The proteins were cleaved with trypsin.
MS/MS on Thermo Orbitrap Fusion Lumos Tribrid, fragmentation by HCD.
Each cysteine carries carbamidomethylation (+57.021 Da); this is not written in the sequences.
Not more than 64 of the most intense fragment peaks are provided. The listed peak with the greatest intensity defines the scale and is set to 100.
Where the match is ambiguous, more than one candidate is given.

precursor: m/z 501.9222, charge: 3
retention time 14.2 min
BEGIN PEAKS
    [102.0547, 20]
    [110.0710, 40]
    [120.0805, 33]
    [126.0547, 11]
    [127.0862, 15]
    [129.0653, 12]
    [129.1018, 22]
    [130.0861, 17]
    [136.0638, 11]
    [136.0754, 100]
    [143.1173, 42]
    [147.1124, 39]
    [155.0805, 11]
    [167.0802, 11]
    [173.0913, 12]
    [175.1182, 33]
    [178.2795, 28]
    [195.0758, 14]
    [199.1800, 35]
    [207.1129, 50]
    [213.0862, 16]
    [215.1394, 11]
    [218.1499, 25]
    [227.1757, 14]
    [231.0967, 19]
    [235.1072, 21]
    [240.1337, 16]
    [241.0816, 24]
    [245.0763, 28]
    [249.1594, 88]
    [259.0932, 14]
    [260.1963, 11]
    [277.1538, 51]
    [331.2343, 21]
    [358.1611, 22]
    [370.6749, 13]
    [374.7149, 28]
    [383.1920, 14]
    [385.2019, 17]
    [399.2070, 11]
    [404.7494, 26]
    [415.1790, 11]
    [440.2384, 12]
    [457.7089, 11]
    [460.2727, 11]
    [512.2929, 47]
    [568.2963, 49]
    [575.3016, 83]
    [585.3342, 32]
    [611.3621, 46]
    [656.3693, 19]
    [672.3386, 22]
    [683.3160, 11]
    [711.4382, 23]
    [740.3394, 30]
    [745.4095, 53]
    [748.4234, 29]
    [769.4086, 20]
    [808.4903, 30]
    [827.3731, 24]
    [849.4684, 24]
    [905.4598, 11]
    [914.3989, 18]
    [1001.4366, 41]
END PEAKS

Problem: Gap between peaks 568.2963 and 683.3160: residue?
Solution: That is a gap of 115.0197, so it matches aspartate (D) (residue mass 115.0269).

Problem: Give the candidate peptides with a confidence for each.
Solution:
* IYILSSSGDGAQHR (very high)

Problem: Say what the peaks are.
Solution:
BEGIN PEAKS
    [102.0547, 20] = ?
    [110.0710, 40] = imm. H
    [120.0805, 33] = ?
    [126.0547, 11] = ?
    [127.0862, 15] = ?
    [129.0653, 12] = ?
    [129.1018, 22] = ?
    [130.0861, 17] = ?
    [136.0638, 11] = ?
    [136.0754, 100] = imm. Y
    [143.1173, 42] = ?
    [147.1124, 39] = ?
    [155.0805, 11] = ?
    [167.0802, 11] = ?
    [173.0913, 12] = ?
    [175.1182, 33] = y1
    [178.2795, 28] = ?
    [195.0758, 14] = ?
    [199.1800, 35] = ?
    [207.1129, 50] = ?
    [213.0862, 16] = ?
    [215.1394, 11] = ?
    [218.1499, 25] = ?
    [227.1757, 14] = ?
    [231.0967, 19] = ?
    [235.1072, 21] = ?
    [240.1337, 16] = ?
    [241.0816, 24] = ?
    [245.0763, 28] = ?
    [249.1594, 88] = a2
    [259.0932, 14] = ?
    [260.1963, 11] = ?
    [277.1538, 51] = b2
    [331.2343, 21] = ?
    [358.1611, 22] = ?
    [370.6749, 13] = y7²⁺
    [374.7149, 28] = ?
    [383.1920, 14] = ?
    [385.2019, 17] = ?
    [399.2070, 11] = ?
    [404.7494, 26] = ?
    [415.1790, 11] = ?
    [440.2384, 12] = y3
    [457.7089, 11] = y9²⁺
    [460.2727, 11] = ?
    [512.2929, 47] = ?
    [568.2963, 49] = y5
    [575.3016, 83] = ?
    [585.3342, 32] = ?
    [611.3621, 46] = ?
    [656.3693, 19] = ?
    [672.3386, 22] = ?
    [683.3160, 11] = y6
    [711.4382, 23] = ?
    [740.3394, 30] = y7
    [745.4095, 53] = ?
    [748.4234, 29] = ?
    [769.4086, 20] = ?
    [808.4903, 30] = ?
    [827.3731, 24] = y8
    [849.4684, 24] = ?
    [905.4598, 11] = ?
    [914.3989, 18] = y9
    [1001.4366, 41] = y10
END PEAKS

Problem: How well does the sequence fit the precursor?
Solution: The deviation from the calculated m/z of 501.9232 is -2.0 ppm.

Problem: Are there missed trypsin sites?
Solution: Zero.